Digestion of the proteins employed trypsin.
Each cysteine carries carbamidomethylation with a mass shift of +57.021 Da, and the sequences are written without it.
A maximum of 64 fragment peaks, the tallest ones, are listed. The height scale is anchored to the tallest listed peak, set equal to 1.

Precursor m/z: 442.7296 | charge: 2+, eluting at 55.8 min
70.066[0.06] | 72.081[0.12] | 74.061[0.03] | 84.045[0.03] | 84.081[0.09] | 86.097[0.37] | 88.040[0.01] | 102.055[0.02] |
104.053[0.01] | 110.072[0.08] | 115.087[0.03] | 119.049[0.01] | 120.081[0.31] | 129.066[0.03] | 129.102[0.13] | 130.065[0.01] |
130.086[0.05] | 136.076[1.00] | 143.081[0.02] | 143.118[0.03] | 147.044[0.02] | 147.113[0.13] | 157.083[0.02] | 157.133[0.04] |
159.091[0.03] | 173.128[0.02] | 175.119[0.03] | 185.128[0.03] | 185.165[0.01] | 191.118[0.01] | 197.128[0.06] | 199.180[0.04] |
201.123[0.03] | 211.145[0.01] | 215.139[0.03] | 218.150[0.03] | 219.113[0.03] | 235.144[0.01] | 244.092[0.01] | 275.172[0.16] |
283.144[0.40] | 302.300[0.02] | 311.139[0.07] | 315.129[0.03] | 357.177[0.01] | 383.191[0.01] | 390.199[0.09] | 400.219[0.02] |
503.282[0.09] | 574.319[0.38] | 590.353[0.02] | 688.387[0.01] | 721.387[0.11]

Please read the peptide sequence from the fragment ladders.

Charge 2+ and m/z 442.7296 put the neutral mass of the precursor at 883.445 Da.

The y series is read from the C-terminus and starts from water plus a proton (19.018):
y1 147.113: +128.095 = K
y2 218.150: +71.037 = A
y3 275.172: +57.022 = G
y4 390.199: +115.027 = D
y5 503.282: +113.083 = L/I
y6 574.319: +71.037 = A
y7 721.387: +147.068 = F
Remainder from the last y ion to MH+: 163.06 = Y

Result: YFALDGAK, 883.444 Da (calculated). The steps do not tell L from I, so the letters chosen there are not shown by the ladders.

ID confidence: almost certain
Matched peaks: 84.08 is imm(K-NH3); 86.10 is imm(L/I); 88.04 is imm(D); 120.08 is imm(F); 129.07 is internal-GA; 129.10 is y1-H2O; 130.09 is y1-NH3; 136.08 is imm(Y); 147.11 is y1; 157.13 is internal-AL-CO; 185.13 is internal-AL; 191.12 is internal-FA-CO; 201.12 is y2-NH3; 218.15 is y2; 219.11 is internal-FA; 244.09 is internal-DGA; 275.17 is y3; 283.14 is a2; 311.14 is b2; 357.18 is internal-ALDG; 390.20 is y4; 503.28 is y5; 574.32 is y6; 721.39 is y7